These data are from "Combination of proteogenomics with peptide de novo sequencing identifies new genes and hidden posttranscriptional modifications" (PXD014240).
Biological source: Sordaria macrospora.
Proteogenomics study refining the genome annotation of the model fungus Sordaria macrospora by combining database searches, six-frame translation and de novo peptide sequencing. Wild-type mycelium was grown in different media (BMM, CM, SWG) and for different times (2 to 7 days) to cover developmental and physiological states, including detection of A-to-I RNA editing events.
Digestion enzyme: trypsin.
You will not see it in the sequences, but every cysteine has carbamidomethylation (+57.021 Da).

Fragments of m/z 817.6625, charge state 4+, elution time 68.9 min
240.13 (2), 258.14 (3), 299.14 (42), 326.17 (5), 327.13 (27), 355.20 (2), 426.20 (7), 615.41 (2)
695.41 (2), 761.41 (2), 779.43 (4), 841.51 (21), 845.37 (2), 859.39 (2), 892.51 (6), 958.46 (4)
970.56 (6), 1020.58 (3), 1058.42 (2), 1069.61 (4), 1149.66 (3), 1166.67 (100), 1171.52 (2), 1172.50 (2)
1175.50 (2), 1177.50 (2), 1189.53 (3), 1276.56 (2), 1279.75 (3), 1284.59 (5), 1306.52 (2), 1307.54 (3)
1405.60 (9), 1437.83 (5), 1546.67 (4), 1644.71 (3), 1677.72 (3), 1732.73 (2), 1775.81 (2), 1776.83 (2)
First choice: YYVMDDDRIICASEVGTIPVEPEKVIQK (90%)
Modified residues: only the fixed ones
Precursor error: +0.2 ppm
Matched intensity: 78%
Backbone bonds with an ion: 12 of 27
Source protein: Glutamate synthase [NADH] (SMACR_02431, A0A8S8ZNE8)
Peaks accounted for: 615.41 = y5, 841.51 = y7, 970.56 = y8, 1069.61 = y9, 1166.67 = y10, 1279.75 = y11, 1437.83 = y13, 327.13 = b2, 426.20 = b3, 1058.42 = b8, 1171.52 = b9, 1284.59 = b10, 258.14 = y2-NH3, 1149.66 = y10-NH3, 299.14 = a2, 326.17 = internal PVE, 355.20 = internal PEK, 695.41 = internal PEKVIQ